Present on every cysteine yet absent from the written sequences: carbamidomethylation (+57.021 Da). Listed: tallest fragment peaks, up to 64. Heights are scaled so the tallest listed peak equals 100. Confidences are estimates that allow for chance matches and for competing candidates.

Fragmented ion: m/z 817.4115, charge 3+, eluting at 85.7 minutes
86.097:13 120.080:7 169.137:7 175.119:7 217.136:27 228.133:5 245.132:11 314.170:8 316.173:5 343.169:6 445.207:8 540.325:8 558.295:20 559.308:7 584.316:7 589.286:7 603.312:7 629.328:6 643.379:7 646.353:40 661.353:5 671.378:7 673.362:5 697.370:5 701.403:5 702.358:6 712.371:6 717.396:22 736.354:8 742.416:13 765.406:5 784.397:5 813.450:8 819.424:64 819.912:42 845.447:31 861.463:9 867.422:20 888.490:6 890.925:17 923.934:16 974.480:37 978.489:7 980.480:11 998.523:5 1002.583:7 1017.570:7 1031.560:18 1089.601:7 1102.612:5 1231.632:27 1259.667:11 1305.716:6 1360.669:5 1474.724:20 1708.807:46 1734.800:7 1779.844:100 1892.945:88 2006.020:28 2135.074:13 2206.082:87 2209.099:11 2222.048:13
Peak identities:
y(1): 175.119
y(6): 646.353
y(7): 717.396
y(8): 845.447
y(9): 974.480
y(11): 1231.632
y(12): 1360.669
y(13): 1474.724
y(15): 1708.807
y(16): 1779.844
y(17): 1892.945
y(18): 2006.020
y(19): 2135.074
y(20): 2206.082
b(2): 245.132
b(3): 316.173
b(4): 445.207
b(5): 558.295
b(6): 671.378
b(7): 742.416
b(8): 813.450
b(15) 2+: 867.422
y(6)-NH3: 629.328
a(2): 217.136
internal AEL: 314.170
immonium L/I: 86.097
What it could be:
1. LMAELLAAYNEKEEQASAEALR [99%]
Modifications: none
Chemical formula: C105H172N28O37S
Calculated mass: 2449.2159 Da
Precursor mass error: -1.3 ppm
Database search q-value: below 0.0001
Precursor neutral mass: 2449.213 Da

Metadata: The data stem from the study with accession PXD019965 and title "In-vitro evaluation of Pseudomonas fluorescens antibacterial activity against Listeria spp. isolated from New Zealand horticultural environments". Taxon: Pseudomonas fluorescens. The sample: material: cells; medium: BHI broth; time: 24 h growth; extract: whole-cell lysate, tryptic digest. Protein digestion was performed with trypsin. Spectrometer: TripleTOF 6600.